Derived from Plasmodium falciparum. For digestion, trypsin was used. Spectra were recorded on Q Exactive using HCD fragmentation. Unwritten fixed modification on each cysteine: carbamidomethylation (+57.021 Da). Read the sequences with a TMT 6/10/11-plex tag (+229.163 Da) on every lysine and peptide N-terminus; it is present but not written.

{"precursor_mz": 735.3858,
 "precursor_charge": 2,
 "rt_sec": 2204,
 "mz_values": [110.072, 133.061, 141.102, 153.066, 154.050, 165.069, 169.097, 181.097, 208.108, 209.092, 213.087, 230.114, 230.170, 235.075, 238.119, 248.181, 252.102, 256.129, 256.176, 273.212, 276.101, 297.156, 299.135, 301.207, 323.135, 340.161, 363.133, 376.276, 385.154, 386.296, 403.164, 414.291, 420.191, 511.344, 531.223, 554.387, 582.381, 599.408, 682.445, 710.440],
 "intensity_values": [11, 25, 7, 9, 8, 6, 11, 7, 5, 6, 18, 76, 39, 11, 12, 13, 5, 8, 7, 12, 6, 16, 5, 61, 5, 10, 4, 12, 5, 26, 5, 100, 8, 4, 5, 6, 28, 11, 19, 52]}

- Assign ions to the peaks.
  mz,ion
133.061,y1
141.102,int PA-CO
169.097,int PA
213.087,y2-NH3
230.114,y2
230.170,intact tag
235.075,int SM[Oxidation]
238.119,int PAS-H2O
256.129,int PAS
273.212,a1
276.101,int M[Oxidation]Q
297.156,int PAQ
301.207,b1
340.161,y3-H2O
363.133,int SM[Oxidation]Q
386.296,a2
403.164,int PASM[Oxidation]
414.291,b2
511.344,b3
531.223,int PASM[Oxidation]Q
554.387,a4
582.381,b4
682.445,a5
710.440,b5

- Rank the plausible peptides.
  AIPAQPASM[Oxidation]QPN
Reliability: 0.99

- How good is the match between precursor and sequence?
  The error is +1.6 ppm, given a calculated m/z of 735.3846.

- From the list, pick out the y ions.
  y1 and y2.

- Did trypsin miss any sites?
  Missed sites: 0.